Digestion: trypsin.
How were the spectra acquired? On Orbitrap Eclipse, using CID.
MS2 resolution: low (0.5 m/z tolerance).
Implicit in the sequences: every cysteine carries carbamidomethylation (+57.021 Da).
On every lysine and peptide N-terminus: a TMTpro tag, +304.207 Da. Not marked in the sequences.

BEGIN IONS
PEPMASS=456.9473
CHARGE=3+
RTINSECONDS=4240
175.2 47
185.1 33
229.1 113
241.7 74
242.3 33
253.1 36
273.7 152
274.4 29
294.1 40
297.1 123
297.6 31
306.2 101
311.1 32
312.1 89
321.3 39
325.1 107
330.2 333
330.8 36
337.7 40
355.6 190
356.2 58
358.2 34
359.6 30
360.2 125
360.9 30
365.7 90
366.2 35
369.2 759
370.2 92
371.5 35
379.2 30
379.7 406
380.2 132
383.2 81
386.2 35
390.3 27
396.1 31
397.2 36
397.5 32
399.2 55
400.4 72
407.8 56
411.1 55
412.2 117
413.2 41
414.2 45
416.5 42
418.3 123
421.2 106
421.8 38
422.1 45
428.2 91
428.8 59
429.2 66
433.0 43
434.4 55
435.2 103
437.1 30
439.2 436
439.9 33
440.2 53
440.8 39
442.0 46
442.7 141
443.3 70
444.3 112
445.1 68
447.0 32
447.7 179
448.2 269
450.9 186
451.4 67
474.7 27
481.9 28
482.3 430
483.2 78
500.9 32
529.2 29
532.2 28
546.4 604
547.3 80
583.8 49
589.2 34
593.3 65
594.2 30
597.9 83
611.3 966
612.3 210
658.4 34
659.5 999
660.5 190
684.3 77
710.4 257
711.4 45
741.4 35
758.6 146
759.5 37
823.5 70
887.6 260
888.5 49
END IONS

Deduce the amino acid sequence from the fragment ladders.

Converting the precursor at m/z 456.9473 (3+) to neutral mass gives 1367.820 Da.

y series, C-terminal end first, starting from the mass of water plus a proton (19.018):
y1 175.2: +156.2 = R
y2 312.1: +136.9 = H
y3 369.2: +57.1 = G
y4 482.3: +113.1 = L/I
y5 611.3: +129.0 = E
y6 710.4: +99.1 = V
y7 823.5: +113.1 = L/I
The gap from the last y ion to the whole peptide (MH+) is 545.3, which corresponds to possibly L/I + Q, after taking off the terminal +304.21 (order not shown)

The b ladder begins at 1.007 (a proton) and is read from the N-terminus:
b1 418.3: +417.3 = L/I with the terminal +304.21
b2 546.4: +128.1 = Q
b3 659.5: +113.1 = L/I
b4 758.6: +99.1 = V
b5 887.6: +129.0 = E

The spectrum matches LQLVELGHR, whose calculated mass is 1367.821 Da. Note that the steps do not separate L from I.

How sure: 0.99
Marked peaks: 659.5 b3, 611.3 y5, 369.2 y3, 546.4 b2, 482.3 y4, 379.7 b4++, 330.2 b3++, 887.6 b5, 710.4 y6, 612.3 y5 isotope, 660.5 b3 isotope, 355.6 y6++, 450.9 prec-H2O+++, 758.6 b4, 418.3 b1, 412.2 y7++, 444.3 b5++, 435.2 b5-H2O++, 306.2 y5++, 370.2 y3 isotope, 312.1 y2, 597.9 b8++, 547.3 b2 isotope, 483.2 y4 isotope, 241.7 y4++, 823.5 y7, 888.5 b5 isotope, 175.2 y1, 711.4 y6 isotope, 759.5 b4 isotope, 390.3 a1